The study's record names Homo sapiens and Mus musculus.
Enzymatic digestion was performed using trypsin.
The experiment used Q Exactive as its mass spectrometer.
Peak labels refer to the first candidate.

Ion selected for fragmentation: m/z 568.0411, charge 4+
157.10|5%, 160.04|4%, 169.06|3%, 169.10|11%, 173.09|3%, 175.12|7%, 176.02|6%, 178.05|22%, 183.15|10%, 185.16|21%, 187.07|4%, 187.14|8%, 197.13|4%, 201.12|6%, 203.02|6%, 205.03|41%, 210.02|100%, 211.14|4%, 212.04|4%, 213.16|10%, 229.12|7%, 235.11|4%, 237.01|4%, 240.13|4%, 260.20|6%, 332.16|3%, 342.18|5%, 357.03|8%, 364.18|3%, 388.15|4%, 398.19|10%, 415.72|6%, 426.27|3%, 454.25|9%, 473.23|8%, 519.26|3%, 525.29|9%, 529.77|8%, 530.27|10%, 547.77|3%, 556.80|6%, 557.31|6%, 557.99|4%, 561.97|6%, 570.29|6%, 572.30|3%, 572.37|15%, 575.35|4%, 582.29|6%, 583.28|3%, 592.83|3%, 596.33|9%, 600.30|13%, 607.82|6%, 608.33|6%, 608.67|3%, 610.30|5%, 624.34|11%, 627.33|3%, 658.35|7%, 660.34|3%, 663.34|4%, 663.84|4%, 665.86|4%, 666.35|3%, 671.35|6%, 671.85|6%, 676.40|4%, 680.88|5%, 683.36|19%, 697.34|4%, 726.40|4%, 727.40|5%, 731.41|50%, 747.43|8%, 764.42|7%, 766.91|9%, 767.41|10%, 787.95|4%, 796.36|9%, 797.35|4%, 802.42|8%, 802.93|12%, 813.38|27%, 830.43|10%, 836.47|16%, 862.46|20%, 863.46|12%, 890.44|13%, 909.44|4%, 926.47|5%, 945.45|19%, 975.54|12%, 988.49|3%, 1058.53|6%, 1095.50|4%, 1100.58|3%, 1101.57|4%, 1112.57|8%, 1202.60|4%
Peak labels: 175.12 y1, 454.25 y4, 525.29 y5, 596.33 y6, 683.36 y7, 342.18 y7++, 830.43 y8, 415.72 y8++, 945.45 y9, 473.23 y9++, 1058.53 y10, 529.77 y10++, 607.82 y12++, 627.33 b6, 813.38 b8, 926.47 b9, 663.34 y13-H2O++, 610.30 b6-NH3, 796.36 b8-NH3, 398.19 b8-H2O++, 909.44 b9-NH3, 519.26 b10-H2O++, 1095.50 b11-NH3, 547.77 b11-H2O++, 530.27 y10++ iso1, 663.84 y13-H2O++ iso1
Peptide: QSRPGTADLEGVIDFSAAHAAR
Posterior probability: 99%
Calculated monoisotopic mass: 2268.1247 Da; Mass error: +4.7 ppm; Intensity explained: 24%; Bond coverage: 12 of 21; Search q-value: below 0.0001; Protein's organism: Homo sapiens; Order not fixed by the main ion series: Q1-T6, A7-D8, G11-V12, H19-A21